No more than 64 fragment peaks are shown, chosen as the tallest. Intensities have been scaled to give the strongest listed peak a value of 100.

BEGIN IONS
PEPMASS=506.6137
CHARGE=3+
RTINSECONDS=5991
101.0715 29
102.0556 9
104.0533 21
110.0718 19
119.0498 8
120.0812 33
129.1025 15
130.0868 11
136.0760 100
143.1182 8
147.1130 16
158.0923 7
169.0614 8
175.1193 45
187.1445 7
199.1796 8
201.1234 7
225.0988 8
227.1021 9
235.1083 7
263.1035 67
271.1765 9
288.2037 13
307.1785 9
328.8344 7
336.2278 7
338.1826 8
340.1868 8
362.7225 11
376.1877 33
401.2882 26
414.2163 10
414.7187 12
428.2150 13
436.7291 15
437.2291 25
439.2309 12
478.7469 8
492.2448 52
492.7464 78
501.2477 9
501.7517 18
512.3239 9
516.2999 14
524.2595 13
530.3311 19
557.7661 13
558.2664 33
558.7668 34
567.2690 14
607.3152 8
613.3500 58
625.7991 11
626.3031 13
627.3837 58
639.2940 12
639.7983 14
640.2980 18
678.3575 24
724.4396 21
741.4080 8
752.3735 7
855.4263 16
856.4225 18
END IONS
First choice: SHITPAAVQPPMIR
Confidence: 0.99
Mods: none
Molecular formula: C67H112N20O18S
Explained intensity: 23%
Bond coverage: 10 of 13
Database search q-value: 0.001
Protein's organism: Gallus gallus
Measured neutral mass: 1516.819 Da
Specificity: one end was not made by the enzyme
Stretches of unproven order: S1-H2, P5-A6, P11-M12
Peak assignments:
immonium Q: 101.0715
immonium M: 104.0533
immonium H: 110.0718
y1-NH3: 158.0923
y1: 175.1193
b2: 225.0988
y2-NH3: 271.1765
y2: 288.2037
y5²⁺: 307.1785
b3: 338.1826
b4: 439.2309
y4: 516.2999
b6: 607.3152
y5: 613.3500
b7: 678.3575
y6: 741.4080

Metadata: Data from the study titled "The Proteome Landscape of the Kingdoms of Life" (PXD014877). The digesting enzyme was trypsin. Instrument: Q Exactive (fragmentation by HCD).